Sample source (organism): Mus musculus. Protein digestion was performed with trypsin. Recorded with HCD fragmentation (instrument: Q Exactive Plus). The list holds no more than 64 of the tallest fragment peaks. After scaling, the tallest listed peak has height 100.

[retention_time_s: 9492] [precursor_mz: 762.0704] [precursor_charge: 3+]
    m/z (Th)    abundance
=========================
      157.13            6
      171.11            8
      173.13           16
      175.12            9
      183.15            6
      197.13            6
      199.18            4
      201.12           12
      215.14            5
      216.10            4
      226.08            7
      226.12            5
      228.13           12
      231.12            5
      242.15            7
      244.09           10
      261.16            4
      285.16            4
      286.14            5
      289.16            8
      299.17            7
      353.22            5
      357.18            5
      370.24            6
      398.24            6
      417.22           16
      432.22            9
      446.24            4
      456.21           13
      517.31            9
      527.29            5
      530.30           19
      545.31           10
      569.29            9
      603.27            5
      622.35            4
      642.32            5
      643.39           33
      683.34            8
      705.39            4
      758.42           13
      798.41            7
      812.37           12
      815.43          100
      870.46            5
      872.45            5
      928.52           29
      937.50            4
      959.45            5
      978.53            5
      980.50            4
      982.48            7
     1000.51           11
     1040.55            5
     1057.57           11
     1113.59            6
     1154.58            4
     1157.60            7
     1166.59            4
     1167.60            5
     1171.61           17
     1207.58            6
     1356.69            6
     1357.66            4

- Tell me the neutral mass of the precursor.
  It is 2283.189 Da, since (m/z − 1.00728) × 3 gives that value.

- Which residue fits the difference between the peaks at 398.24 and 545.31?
  The residue mass of phenylalanine (F) is 147.07, which matches the gap of 147.07.

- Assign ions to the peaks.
  int GI at 171.11, y1 at 175.12, int NE-28 at 216.10, int NE-18 at 226.08, int IN at 228.13, int QI at 242.15, int NE at 244.09, int IGD at 286.14, y2 at 289.16, int GIGA at 299.17, int INE at 357.18, a5 at 370.24, b5 at 398.24, y3 at 417.22, int PTEQ at 456.21, a6 at 517.31, b6-18 at 527.29, y4 at 530.30, b6 at 545.31, int PTEQI at 569.29, y5 at 643.39, int PTEQIN at 683.34, y6 at 758.42, y7-17 at 798.41, y7 at 815.43, b9 at 872.45, y8 at 928.52, b10 at 1000.51, y9 at 1057.57, b11 at 1113.59, y10-17 at 1154.58, y10 at 1171.61

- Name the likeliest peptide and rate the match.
  VGIGAFPTEQINEIGDLLQNR (confidence 99%)

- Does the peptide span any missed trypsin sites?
  Zero missed sites.

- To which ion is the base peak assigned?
  At m/z 815.43 the ion is y7, which denotes the last 7 residues (GDLLQNR), charge 1+.

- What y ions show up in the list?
  y1, y2, y3, y4, y5, y6, y7, y8, y9 and y10.